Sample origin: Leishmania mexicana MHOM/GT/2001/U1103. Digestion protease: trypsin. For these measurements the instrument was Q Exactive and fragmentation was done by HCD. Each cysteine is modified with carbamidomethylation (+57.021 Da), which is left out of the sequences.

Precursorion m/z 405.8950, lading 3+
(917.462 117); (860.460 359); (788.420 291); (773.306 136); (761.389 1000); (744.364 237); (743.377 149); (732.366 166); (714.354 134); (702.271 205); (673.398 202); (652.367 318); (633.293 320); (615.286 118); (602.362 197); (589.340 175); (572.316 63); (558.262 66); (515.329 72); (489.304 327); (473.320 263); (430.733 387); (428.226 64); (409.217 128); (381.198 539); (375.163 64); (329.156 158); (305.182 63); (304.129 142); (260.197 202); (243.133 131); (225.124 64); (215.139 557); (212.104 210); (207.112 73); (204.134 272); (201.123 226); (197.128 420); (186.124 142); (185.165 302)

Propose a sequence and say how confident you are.
ELIVGDRQTGK, 99%

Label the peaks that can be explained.
y(2)-18 186.124; y(2) 204.134; a(2) 215.139; b(2)-18 225.124; b(2) 243.133; y(3) 305.182; int(GDR) 329.156; y(7)^2+ 381.198; int(VGDR) 428.226; y(8)^2+ 430.733; y(5)-17 572.316; y(5) 589.340; y(7)-18 743.377; y(7)-17 744.364; y(7) 761.389; y(8) 860.460
Likely co-fragmented peptide: ADLEDAEAVKR, charge 3, m/z 406.21; its peaks: y(4) 473.320; y(5) 602.362; y(6) 673.398; y(7) 788.420; y(8) 917.462